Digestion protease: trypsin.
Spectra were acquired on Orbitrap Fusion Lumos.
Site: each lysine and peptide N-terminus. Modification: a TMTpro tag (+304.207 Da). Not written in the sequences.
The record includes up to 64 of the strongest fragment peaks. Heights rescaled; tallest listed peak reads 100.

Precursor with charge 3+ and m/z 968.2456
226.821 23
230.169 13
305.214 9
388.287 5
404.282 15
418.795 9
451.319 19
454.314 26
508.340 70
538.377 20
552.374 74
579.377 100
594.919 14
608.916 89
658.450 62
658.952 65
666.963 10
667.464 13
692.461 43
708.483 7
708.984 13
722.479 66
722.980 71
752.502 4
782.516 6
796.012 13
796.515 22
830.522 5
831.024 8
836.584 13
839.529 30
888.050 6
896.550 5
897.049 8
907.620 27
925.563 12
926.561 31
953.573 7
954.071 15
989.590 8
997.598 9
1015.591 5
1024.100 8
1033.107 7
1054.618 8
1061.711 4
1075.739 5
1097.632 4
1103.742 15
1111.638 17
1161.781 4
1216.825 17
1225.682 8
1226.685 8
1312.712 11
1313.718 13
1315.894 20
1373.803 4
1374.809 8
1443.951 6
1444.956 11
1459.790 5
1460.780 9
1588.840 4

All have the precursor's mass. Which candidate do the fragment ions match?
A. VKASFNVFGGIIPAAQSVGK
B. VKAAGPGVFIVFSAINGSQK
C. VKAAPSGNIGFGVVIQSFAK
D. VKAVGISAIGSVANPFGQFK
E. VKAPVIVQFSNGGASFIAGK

The answer is VKAPVIVQFSNGGASFIAGK, option E. A count of matched b and y ions gives 7 for A, 7 for B, 8 for C, 7 for D and 28 for E.

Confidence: firm
Peak identities:
579.377: y3
608.916: b6 2+
552.374: b5 2+
722.980: b8 2+ isotope
508.340: y2
722.479: b8 2+
658.952: b7 2+ isotope
658.450: b7 2+
692.461: y4
926.561: y6
839.529: y5
907.620: b3
454.314: b3 2+
796.515: b9 2+ isotope
1315.894: b7
451.319: y1
1216.825: b6
1111.638: y9
404.282: b1
1103.742: b5
954.071: b13 2+ isotope
836.584: b2
1313.718: y11 isotope
796.012: b9 2+
1312.712: y11
1444.956: b8 isotope
418.795: b2 2+
305.214: intact tag
997.598: y7
1054.618: y8
897.049: b11 2+ isotope
1226.685: y10 isotope
1225.682: y10
831.024: b10-H2O 2+ isotope
1024.100: b15-NH3 2+
953.573: b13 2+
1443.951: b8
830.522: b10-H2O 2+
1075.739: a5
896.550: b11 2+
1459.790: y12
1097.632: b16-NH3 2+